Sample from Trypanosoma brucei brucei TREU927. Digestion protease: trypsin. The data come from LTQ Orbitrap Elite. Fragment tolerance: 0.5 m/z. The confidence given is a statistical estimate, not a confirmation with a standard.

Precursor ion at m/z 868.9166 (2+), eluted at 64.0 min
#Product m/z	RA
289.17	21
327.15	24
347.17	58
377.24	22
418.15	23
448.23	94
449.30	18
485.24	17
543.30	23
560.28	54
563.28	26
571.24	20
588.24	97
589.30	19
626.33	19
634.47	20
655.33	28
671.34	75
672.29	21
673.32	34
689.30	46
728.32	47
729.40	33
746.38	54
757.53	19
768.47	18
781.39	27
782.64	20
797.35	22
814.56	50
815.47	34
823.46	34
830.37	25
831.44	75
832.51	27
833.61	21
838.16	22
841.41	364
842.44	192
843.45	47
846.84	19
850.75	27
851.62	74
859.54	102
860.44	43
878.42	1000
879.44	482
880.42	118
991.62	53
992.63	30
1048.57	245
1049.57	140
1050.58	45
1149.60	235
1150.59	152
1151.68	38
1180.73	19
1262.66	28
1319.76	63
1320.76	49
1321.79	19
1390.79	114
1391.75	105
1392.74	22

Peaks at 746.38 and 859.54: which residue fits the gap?
Observed difference: 113.16. Matching residue: leucine or isoleucine (L/I). Residue mass: 113.08.

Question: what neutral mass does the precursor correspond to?
(m/z − 1.00728) × 2 = 1735.819 Da.

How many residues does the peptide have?
16 residues in total.

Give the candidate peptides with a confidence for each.
WC(cam)AGLTGIPFADAAMR
How sure: 99%

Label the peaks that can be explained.
- 289.17: y2-NH3
- 347.17: b2
- 377.24: y3
- 418.15: b3
- 448.23: y4
- 449.30: y4 isotope
- 560.28: a5
- 563.28: y5
- 588.24: b5
- 589.30: b5 isotope
- 671.34: b6-H2O
- 689.30: b6
- 728.32: b7-H2O
- 746.38: b7
- 781.39: y7
- 831.44: a8
- 841.41: b8-H2O
- 842.44: b8-H2O isotope
- 859.54: b8
- 878.42: y8
- 879.44: y8 isotope
- 991.62: y9
- 992.63: y9 isotope
- 1048.57: y10
- 1049.57: y10 isotope
- 1149.60: y11
- 1150.59: y11 isotope
- 1262.66: y12
- 1319.76: y13
- 1320.76: y13 isotope
- 1390.79: y14
- 1391.75: y14 isotope

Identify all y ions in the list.
y3, y4, y5, y7, y8, y9, y10, y11, y12, y13 and y14.

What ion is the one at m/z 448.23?
Peak at m/z 448.23, assigned y4: the last 4 residues (AAMR), charge 1+.

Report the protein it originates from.
DNA photolyase, putative (Tb11.01.4170, Q382U6), residues 617 to 632.